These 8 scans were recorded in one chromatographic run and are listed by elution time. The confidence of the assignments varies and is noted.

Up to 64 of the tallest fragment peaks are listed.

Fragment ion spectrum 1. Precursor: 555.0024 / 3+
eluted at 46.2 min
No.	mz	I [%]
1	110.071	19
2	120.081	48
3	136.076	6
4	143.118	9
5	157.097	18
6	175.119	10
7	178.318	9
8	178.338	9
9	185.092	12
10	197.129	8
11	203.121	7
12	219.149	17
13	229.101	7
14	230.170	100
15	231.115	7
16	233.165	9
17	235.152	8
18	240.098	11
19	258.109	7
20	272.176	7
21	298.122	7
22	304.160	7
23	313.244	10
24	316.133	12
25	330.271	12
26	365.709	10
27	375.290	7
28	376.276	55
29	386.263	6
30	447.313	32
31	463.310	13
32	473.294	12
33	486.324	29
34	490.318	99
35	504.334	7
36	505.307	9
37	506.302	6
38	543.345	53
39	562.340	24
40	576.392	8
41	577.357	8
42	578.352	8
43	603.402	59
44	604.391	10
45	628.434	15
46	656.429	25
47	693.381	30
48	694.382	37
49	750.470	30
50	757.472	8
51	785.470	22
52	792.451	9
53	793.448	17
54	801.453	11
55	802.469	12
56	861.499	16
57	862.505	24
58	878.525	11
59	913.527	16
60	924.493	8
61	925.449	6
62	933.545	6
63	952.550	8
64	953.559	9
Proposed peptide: K(tmt)QGLEQFINK(tmt)
Posterior probability: 0.98
Not ruled out: nothing close
Annotated peaks: 120.081 Imm-F | 230.170 intact tag | 235.152 b2-NH3++ | 240.098 EQ-H2O internal | 258.109 EQ internal | 272.176 b3++ | 330.271 a1 | 376.276 y1 | 473.294 y2-NH3 | 486.324 b2 | 490.318 y2 | 543.345 b3 | 603.402 y3 | 628.434 a4 | 656.429 b4 | 750.470 y4 | 757.472 a5 | 785.470 b5 | 861.499 y5-NH3 | 878.525 y5 | 913.527 b6

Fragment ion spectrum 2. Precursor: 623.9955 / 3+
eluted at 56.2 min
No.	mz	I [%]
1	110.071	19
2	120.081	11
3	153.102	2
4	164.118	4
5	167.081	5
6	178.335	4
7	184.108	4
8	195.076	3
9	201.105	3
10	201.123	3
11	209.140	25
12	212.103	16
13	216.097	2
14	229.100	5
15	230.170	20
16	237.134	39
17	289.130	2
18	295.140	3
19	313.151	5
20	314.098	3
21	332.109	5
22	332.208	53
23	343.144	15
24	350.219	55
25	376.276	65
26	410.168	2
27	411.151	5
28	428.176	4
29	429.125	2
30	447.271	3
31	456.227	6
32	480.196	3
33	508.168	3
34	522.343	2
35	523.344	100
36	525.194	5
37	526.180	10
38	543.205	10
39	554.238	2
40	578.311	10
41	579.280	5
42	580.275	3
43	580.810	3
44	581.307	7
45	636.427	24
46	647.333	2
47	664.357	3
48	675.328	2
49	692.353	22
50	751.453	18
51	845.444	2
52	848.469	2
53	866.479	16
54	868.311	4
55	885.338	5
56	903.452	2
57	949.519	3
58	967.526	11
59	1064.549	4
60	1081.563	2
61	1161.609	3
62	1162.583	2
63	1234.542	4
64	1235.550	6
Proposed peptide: HVIPMNPNTDDLFK(tmt)
Posterior probability: 0.99
Not ruled out: nothing close
Annotated peaks: 110.071 Imm-H | 120.081 Imm-F | 184.108 NP-CO internal | 201.105 PM-CO internal | 209.140 a2 | 212.103 NP internal | 216.097 NT internal | 229.100 PM internal | 230.170 intact tag | 237.134 b2 | 295.140 PNT-H2O internal | 313.151 PNT internal | 314.098 TDD-H2O internal | 332.109 TDD internal | 332.208 b3-H2O | 343.144 PMN internal | 350.219 b3 | 376.276 y1 | 428.176 PNTD internal | 447.271 b4 | 456.227 IPMN internal | 523.344 y2 | 543.205 PNTDD internal | 554.238 PMNPN internal | 578.311 b5 | 580.810 y8-H2O++ | 581.307 y8-NH3++ | 636.427 y3 | 664.357 a6 | 675.328 b6-NH3 | 692.353 b6 | 751.453 y4 | 848.469 y5-H2O | 866.479 y5 | 903.452 b8 | 949.519 y6-H2O | 967.526 y6 | 1064.549 y7-NH3 | 1081.563 y7 | 1234.542 b11

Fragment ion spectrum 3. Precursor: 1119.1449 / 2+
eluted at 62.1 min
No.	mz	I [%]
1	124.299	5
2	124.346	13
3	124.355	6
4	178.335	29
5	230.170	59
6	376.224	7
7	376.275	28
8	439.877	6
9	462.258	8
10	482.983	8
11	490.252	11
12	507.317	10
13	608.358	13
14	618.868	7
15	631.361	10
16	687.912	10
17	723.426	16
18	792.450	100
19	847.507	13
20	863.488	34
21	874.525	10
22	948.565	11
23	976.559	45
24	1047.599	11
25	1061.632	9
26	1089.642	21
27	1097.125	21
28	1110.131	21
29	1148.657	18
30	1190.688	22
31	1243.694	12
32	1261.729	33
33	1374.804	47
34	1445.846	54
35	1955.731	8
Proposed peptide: (tmt)-MQ(deam)K(tmt)EITALAPSTMK(tmt)
Posterior probability: 0.99
Not ruled out: nothing close
Annotated peaks: 230.170 intact tag | 376.275 y1 | 462.258 a2 | 490.252 b2 | 507.317 y2 | 608.358 y3 | 631.361 b7++ | 687.912 b8++ | 723.426 b9++ | 792.450 y5 | 847.507 b3 | 863.488 y6 | 874.525 y12++ | 948.565 a4 | 976.559 b4 | 1047.599 y8 | 1089.642 b5 | 1110.131 precursor-H2O++ | 1148.657 y9 | 1190.688 b6 | 1243.694 b7-H2O | 1261.729 b7 | 1374.804 b8 | 1445.846 b9

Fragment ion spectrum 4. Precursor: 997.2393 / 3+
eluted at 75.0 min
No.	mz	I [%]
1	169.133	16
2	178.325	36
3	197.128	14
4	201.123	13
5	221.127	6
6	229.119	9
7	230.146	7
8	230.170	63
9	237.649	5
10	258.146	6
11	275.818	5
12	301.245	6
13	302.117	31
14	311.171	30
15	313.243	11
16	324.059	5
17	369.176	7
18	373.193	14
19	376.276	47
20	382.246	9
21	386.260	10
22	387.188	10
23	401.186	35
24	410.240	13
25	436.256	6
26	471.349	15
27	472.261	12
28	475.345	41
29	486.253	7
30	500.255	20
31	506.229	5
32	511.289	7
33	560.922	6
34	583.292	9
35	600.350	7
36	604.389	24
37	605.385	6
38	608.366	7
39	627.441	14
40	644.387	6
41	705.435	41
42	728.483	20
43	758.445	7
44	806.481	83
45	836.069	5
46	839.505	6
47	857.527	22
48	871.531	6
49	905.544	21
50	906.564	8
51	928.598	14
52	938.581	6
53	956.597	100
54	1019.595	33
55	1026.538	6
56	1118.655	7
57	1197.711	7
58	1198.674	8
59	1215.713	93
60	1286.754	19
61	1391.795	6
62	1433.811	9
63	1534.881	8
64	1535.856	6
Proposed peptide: VETGVLK(tmt)PGM(ox)VVTFAPVNVTTEVK(tmt)
Posterior probability: 0.85
Not ruled out: VETGVLK(tmt)P(ox)GMVVTFAPVNVTTEVK(tmt) (prob. 0.10)
The peaks do not settle the modification site.
Annotated peaks (first sequence): 169.133 PV-CO internal | 197.128 PV internal | 201.123 a2 | 229.119 b2 | 230.170 intact tag | 258.146 TGV internal | 302.117 PGM(ox) internal | 311.171 PVN internal | 369.176 b4-H2O | 376.276 y1 | 387.188 b4 | 401.186 PGM(ox)V internal | 410.240 PVNV internal | 471.349 LK(tmt) internal | 475.345 y2 | 486.253 b5 | 500.255 PGM(ox)VV internal | 511.289 PVNVT internal | 604.389 y3 | 608.366 y9++ | 627.441 GVLK(tmt) internal | 705.435 y4 | 806.481 y5 | 905.544 y6 | 928.598 a7 | 938.581 b7-H2O | 956.597 b7 | 1019.595 y7 | 1118.655 y8 | 1197.711 y9-H2O | 1198.674 y9-NH3 | 1215.713 y9 | 1286.754 y10 | 1433.811 y11 | 1534.881 y12

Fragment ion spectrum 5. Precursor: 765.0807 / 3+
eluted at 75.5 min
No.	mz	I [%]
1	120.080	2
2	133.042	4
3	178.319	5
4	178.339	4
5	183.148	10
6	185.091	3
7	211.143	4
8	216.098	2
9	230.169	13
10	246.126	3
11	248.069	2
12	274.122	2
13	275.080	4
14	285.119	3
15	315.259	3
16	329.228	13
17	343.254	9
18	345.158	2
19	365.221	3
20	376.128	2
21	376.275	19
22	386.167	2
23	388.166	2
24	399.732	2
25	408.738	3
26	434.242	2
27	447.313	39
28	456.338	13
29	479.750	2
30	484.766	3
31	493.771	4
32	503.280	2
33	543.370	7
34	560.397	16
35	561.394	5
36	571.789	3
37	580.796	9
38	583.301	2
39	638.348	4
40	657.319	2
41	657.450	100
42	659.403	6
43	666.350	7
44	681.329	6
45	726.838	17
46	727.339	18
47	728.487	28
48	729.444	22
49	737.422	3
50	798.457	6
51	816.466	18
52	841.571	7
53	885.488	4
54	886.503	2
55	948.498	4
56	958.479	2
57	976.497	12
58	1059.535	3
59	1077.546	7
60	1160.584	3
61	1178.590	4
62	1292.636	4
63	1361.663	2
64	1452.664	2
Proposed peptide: (tmt)-IISN(deam)ASC(cam)TTNC(cam)LAPLAK(tmt)
Posterior probability: 0.95
Not ruled out: nothing close
Annotated peaks: 133.042 Imm-C(cam) | 183.148 PL-CO internal | 211.143 PL internal | 216.098 TN internal | 230.169 intact tag | 246.126 C(cam)L-CO internal | 248.069 SC(cam) internal | 274.122 C(cam)L internal | 275.080 NC(cam) internal | 315.259 a1 | 329.228 y4++ | 343.254 b1 | 345.158 C(cam)LA internal | 376.128 TNC(cam) internal | 376.275 y1 | 388.166 NC(cam)L internal | 447.313 y2 | 456.338 b2 | 543.370 b3 | 560.397 y3 | 657.450 y4 | 728.487 y5 | 798.457 b6-H2O | 816.466 b6 | 841.571 y6 | 948.498 a7 | 958.479 b7-H2O | 976.497 b7 | 1059.535 b8-H2O | 1077.546 b8 | 1160.584 b9-H2O | 1178.590 b9 | 1292.636 b10 | 1452.664 b11

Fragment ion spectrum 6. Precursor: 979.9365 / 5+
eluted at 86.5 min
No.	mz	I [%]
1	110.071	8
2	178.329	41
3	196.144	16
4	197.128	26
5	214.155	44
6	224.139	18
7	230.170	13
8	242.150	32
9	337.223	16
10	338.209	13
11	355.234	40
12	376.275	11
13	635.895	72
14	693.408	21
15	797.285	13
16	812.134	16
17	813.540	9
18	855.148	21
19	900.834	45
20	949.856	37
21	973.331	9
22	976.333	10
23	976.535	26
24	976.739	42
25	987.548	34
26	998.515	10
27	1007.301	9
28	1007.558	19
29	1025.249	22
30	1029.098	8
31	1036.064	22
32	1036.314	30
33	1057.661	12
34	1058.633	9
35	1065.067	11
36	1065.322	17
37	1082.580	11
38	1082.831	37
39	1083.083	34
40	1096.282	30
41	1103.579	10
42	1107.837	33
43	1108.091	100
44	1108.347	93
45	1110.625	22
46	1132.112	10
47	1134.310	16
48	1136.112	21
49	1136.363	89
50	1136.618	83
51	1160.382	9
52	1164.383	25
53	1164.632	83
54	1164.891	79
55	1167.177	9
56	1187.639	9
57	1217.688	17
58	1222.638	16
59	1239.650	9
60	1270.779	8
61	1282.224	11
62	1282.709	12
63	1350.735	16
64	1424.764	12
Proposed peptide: QLLLTADDRVNPC(cam)IGGVILFHETLYQK(tmt)ADDGRPFPQVIK(tmt)
Posterior probability: 0.90
Not ruled out: nothing close
Annotated peaks: 110.071 Imm-H | 214.155 a2 | 224.139 b2-H2O | 230.170 intact tag | 242.150 b2 | 337.223 b3-H2O | 338.209 b3-NH3 | 355.234 b3 | 376.275 y1 | 635.895 y9++ | 693.408 y10++ | 812.134 y17+++ | 813.540 y5 | 855.148 y18+++ | 900.834 y19+++ | 949.856 y20+++ | 976.333 precursor-H2O^5 | 976.535 precursor-NH3^5 | 976.739 precursor-NH3^5 isotope | 987.548 y21+++ | 1025.249 y22+++ | 1029.098 y14++ | 1057.661 y7 | 1096.282 y25+++ | 1110.625 y15++ | 1167.177 y16++ | 1217.688 y17++ | 1222.638 b11-NH3 | 1270.779 y9 | 1282.224 y18++ | 1350.735 y19++

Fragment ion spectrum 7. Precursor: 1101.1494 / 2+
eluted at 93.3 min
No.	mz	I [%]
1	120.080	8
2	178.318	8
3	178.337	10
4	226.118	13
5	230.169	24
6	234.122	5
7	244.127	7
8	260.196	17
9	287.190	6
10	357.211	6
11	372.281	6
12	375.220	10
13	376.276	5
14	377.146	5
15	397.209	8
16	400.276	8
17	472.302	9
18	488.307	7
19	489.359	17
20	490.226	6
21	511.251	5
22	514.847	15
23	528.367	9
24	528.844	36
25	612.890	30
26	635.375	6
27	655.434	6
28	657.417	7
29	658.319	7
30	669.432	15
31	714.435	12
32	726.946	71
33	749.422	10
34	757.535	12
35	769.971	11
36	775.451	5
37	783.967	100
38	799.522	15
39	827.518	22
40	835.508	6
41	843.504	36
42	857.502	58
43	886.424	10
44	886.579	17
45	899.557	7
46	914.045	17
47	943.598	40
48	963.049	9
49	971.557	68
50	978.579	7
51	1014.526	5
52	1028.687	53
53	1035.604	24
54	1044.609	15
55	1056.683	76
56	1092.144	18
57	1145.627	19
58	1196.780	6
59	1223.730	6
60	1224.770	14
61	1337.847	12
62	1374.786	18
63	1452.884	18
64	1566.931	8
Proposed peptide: GLK(tmt)EGIPALDNFLDK(tmt)L
Posterior probability: 0.80
Not ruled out: other (prob. 0.20)
Annotated peaks: 120.080 Imm-F | 230.169 intact tag | 489.359 y2 | 528.367 b3 | 657.417 b4 | 714.435 b5 | 799.522 a6 | 827.518 b6 | 978.579 y6 | 1035.604 b15++ | 1092.144 precursor-H2O++ | 1223.730 b10 | 1374.786 y10

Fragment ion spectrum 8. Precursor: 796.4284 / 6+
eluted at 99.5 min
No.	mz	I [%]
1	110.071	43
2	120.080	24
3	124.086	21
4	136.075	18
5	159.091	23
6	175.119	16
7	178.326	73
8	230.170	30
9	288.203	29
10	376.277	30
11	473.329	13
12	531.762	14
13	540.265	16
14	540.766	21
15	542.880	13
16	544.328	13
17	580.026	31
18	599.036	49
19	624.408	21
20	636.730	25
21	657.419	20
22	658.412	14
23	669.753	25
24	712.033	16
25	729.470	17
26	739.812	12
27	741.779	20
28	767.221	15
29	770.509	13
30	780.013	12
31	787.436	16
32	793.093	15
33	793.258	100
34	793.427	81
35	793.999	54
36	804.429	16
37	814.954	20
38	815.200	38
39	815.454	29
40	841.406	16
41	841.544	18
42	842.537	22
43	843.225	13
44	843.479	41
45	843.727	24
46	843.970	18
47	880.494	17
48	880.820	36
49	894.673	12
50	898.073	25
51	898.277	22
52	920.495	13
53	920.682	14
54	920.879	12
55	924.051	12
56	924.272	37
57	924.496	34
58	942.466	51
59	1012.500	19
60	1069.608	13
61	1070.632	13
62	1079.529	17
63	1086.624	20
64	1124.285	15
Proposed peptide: (tmt)-GILTLK(tmt)YPIEHGIVTNWDDM(ox)EK(tmt)IWHHTFYNELR via the M+1 peak
Posterior probability: 0.85
Not ruled out: other (prob. 0.15)
Annotated peaks: 110.071 Imm-H | 120.080 Imm-F | 136.075 Imm-Y | 159.091 Imm-W | 175.119 y1 | 230.170 intact tag | 288.203 y2 | 540.265 y8++ | 540.766 y8++ isotope | 542.880 b6++ | 624.408 b7++ | 729.470 b9++ | 793.258 precursor-H2O^6 | 793.427 precursor-NH3^6 | 793.999 b10++ | 924.496 b20+++ | 942.466 y7 | 1079.529 y8 | 1124.285 b23+++

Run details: The analysed material came from Homo sapiens. Sample conditions: material: cultured cells. enzyme=trypsin. The spectra come from Orbitrap Fusion Lumos, and fragmentation was by HCD.